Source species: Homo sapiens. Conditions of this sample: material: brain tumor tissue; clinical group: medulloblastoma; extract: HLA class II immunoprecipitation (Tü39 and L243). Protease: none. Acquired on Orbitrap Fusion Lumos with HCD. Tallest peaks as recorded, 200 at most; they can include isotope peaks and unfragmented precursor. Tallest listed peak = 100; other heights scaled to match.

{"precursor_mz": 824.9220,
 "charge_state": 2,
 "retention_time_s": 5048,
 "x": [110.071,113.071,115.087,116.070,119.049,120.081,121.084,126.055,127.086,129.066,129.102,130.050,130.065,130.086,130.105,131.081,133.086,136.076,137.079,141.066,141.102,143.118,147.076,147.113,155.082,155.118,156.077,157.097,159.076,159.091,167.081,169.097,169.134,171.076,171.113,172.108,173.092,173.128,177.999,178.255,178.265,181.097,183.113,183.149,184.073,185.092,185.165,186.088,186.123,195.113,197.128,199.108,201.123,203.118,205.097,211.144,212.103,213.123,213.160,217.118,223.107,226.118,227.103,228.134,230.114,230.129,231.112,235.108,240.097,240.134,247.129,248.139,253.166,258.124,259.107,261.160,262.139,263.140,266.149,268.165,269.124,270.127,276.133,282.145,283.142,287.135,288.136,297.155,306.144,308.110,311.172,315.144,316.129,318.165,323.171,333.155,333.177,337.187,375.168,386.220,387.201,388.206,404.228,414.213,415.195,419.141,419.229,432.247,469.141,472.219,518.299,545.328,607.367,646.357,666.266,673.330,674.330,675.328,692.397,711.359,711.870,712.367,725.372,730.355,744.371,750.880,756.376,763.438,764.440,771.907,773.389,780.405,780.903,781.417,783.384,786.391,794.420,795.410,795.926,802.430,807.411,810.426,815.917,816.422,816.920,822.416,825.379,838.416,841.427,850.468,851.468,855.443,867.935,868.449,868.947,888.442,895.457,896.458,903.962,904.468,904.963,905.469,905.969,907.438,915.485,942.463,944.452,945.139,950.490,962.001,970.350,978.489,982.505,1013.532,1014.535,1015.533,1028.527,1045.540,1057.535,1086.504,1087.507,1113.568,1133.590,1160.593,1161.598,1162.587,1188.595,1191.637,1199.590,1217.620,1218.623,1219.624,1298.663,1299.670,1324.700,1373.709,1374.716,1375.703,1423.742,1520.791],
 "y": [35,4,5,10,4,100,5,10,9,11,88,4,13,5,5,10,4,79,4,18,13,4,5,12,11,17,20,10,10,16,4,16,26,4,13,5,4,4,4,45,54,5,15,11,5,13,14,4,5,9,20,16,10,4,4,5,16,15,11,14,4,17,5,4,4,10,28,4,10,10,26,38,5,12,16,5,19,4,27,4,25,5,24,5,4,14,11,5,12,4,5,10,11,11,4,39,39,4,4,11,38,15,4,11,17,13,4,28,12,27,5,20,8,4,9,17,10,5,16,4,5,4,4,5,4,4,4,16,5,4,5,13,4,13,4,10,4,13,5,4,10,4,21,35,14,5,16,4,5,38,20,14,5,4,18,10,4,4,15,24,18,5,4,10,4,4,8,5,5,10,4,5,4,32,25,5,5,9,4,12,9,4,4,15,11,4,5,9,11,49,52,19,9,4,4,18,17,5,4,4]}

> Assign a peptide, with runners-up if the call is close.
QFGVGFYSAFLVADK
Est. probability: 99%

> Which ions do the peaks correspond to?
  120.081 imm. F
  121.084 imm. F 13C
  129.102 y1-H2O
  130.086 y1-NH3
  136.076 imm. Y
  137.079 imm. Y 13C
  147.113 y1
  248.139 a2
  258.124 b2-H2O
  259.107 b2-NH3
  262.139 y2
  263.140 y2 13C
  276.133 b2
  288.136 int SAF-H2O
  306.144 int SAF
  315.144 b3-H2O
  316.129 b3-NH3
  333.155 b3
  333.177 y3
  414.213 b4-H2O
  415.195 b4-NH3
  419.229 int SAFL
  432.247 y4
  472.219 b5-NH3
  545.328 y5
  692.397 y6
  763.438 y7
  764.440 y7 13C
  815.917 precursor-H2O++
  816.422 precursor-H2O++ 13C
  816.920 precursor-H2O++ 13C2
  850.468 y8
  851.468 y8 13C
  1013.532 y9
  1014.535 y9 13C
  1015.533 y9 13C2
  1086.504 b10-H2O
  1087.507 b10-H2O 13C
  1160.593 y10
  1161.598 y10 13C
  1199.590 b11-H2O
  1298.663 b12-H2O
  1299.670 b12-H2O 13C
  1373.709 y13
  1374.716 y13 13C
  1520.791 y14

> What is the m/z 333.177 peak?
m/z 333.177 = y3; the last 3 residues (ADK), charge 1+.

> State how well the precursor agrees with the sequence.
The theoretical m/z is 824.9221, which gives an error of -0.1 ppm.

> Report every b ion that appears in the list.
b2 and b3.